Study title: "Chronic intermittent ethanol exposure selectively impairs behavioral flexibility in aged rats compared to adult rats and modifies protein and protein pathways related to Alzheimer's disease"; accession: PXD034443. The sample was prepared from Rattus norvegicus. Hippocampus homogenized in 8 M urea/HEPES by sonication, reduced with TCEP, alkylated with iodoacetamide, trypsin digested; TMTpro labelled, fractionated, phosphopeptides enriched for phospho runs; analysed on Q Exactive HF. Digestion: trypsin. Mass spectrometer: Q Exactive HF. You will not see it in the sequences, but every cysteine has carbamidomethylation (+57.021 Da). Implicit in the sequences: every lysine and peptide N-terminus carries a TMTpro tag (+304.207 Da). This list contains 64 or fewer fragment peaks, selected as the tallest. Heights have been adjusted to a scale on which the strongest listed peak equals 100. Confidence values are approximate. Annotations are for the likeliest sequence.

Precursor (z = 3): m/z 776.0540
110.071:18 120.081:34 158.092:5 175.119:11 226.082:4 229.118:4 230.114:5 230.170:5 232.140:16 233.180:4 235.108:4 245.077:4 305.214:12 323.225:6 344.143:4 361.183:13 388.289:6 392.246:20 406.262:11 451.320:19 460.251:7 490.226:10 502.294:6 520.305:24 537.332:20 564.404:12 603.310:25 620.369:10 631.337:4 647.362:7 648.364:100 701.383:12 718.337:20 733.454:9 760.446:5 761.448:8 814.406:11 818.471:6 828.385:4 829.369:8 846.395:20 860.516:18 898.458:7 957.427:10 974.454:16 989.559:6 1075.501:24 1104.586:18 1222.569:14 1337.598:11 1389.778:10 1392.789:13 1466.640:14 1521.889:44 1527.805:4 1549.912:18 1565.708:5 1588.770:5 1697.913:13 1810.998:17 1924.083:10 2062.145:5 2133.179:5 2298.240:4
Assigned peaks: 648.364 [b3]; 120.081 [F immonium]; 603.310 [y5]; 520.305 [b2]; 1075.501 [y9]; 718.337 [y6]; 846.395 [y7]; 860.516 [b5]; 1104.586 [b7]; 232.140 [y2]; 974.454 [y8]; 1466.640 [y12]; 1222.569 [y10]; 361.183 [y3]; 305.214 [whole tag]; 406.262 [b1]; 1337.598 [y11]; 175.119 [y1]; 957.427 [y8-17]; 490.226 [y4]; 620.369 [a3]; 733.454 [a4]; 829.369 [y7-17]; 761.448 [b4]; 989.559 [b6]; 502.294 [b2-18]; 230.114 [TQ internal]; 1565.708 [y13]; 158.092 [y1-17]; 828.385 [y7-18]; 631.337 [b3-17]; 229.118 [VE internal]; 344.143 [VED internal]; 245.077 [ED internal]
What it could be: {"TNQLVEDFTQQDLEEGR": 0.99}
PTMs: only the fixed ones | Molecular formula: C92[13C]7H157N25[15N]2O37 | Theoretical neutral mass: 2325.1409 Da | Mass error: -0.3 ppm | Explained intensity: 61% | Bonds covered: 16 of 16 | Taxon: Rattus norvegicus | Precursor neutral mass: 2325.140 Da